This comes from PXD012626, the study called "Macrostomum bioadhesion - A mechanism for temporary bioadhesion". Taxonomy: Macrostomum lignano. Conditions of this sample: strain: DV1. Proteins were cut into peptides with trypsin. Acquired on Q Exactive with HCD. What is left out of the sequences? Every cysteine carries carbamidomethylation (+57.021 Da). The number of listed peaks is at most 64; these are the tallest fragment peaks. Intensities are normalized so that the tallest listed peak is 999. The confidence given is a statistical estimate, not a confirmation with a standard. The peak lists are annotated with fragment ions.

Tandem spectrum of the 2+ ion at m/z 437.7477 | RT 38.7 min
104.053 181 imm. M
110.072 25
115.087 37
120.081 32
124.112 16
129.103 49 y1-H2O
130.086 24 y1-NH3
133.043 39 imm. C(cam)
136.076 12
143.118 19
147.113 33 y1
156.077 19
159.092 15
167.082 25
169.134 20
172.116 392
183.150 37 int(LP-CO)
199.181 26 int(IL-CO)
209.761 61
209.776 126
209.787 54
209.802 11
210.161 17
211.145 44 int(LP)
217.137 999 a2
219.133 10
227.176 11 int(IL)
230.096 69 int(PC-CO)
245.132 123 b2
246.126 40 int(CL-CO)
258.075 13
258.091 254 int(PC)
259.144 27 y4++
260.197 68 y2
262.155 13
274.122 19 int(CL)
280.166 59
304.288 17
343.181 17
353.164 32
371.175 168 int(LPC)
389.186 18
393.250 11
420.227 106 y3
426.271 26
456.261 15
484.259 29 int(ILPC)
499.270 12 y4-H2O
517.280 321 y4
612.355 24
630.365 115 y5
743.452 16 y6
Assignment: MILPCLK (very high)
Modifications: only the fixed ones | Calculated mass: 873.4816 Da | Precursor error: -0.9 ppm | Explained intensity: 71% | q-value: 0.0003 | Neutral mass: 873.481 Da